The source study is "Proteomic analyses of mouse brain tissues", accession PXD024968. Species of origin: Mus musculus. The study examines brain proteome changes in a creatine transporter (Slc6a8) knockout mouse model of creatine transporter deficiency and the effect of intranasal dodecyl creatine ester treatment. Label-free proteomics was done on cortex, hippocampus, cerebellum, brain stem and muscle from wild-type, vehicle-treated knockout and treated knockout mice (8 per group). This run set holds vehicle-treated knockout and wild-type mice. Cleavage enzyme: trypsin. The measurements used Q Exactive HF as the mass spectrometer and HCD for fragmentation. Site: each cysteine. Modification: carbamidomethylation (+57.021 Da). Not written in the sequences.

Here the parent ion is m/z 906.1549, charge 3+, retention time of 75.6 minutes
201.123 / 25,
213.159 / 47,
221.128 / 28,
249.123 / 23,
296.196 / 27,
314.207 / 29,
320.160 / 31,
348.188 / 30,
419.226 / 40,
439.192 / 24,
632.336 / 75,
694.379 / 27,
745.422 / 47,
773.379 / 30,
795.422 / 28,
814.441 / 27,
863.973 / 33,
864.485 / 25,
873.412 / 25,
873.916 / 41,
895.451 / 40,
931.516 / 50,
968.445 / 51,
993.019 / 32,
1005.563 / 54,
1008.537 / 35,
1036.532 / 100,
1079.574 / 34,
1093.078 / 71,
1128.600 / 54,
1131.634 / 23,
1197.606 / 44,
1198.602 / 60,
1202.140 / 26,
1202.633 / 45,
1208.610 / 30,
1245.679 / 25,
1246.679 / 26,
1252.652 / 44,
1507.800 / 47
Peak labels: LS internal = 201.123, b2 = 213.159, TF-CO internal = 221.128, TF internal = 249.123, b3-H2O = 296.196, b3 = 314.207, TFA internal = 320.160, y4 = 348.188, y5 = 419.226, y8 = 632.336, y9 = 745.422, y17 2+ = 814.441, y18 2+ = 863.973, y11 = 931.516, y20 2+ = 993.019, y21 2+ = 1036.532, y22 2+ = 1093.078, y23 2+ = 1128.600, y13 = 1131.634, y24 2+ = 1202.140, y24 2+ 13C = 1202.633, b11 = 1245.679, y14 = 1246.679, y25 2+ = 1252.652
Peptide call: VLTFALSEEVRPQDTVSVIGGVAGGSK
P(correct): 0.99
Monoisotopic mass: 2715.4443 Da
Precursor mass error: -0.5 ppm
Intensity explained: 62%
Bonds covered: 16 of 26
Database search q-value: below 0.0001
Protein: Puromycin-sensitive aminopeptidase (Npepps, Q11011)
Residues: 796-822
Stretches of unproven order: V1-L2, P12-Q13, T15-V16, S17-V18, G20-V22, G24-K27